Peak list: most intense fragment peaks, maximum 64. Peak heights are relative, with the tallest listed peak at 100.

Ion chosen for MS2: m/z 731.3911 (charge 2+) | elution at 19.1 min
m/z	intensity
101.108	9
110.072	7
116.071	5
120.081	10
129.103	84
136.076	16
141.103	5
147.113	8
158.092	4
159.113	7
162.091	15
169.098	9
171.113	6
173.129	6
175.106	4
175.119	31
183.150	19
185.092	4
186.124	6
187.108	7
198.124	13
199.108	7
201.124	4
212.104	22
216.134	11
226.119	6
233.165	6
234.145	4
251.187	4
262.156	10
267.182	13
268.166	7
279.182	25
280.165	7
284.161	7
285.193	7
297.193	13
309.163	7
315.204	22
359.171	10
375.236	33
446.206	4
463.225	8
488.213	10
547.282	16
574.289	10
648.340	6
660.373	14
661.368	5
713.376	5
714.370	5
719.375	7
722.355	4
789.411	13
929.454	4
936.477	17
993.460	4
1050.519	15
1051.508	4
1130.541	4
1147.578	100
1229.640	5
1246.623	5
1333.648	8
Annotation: y1 +R at 175.119, y3 +TV at 375.236, y5 +GD at 547.282, y6 +I at 660.373, y7 +E at 789.411, y8 +F at 936.477, y9 +N at 1050.519, y10 +P at 1147.578, y10 2+ at 574.289, y11 +V at 1246.623, b2 +KS at 216.134, b3 +V at 315.204, y1-NH3 at 158.092, y10-NH3 at 1130.541, y11-NH3 at 1229.640, b2-H2O at 198.124, b2-NH3 at 199.108, b3-H2O at 297.193, a1 at 101.108, int. SV-CO at 159.113, int. SV-H2O at 169.098, int. IG at 171.113, int. TV-CO at 173.129, int. SV at 187.108, int. TV at 201.124, int. PN at 212.104, int. SVP at 284.161, int. PNF at 359.171, int. PNFE at 488.213, Imm-F at 120.081
Candidate: KSVPNFEIGDTVR
How sure: 99%
Modifications: none; Formula: C64H104N18O21; Precursor mass error: +3.6 ppm; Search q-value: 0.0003; Source protein: Large ribosomal subunit protein bL19 (rplS, A0A0K2GG95); Protein's organism: Nitrospira moscoviensis; Neutral mass: 1460.768 Da; Order not fixed by the main ion series: K1-S2, G9-D10, T11-V12

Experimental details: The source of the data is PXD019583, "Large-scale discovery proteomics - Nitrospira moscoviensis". Species of origin: Nitrospira moscoviensis. The proteins had been digested by trypsin. The instrument in this experiment was Q Exactive.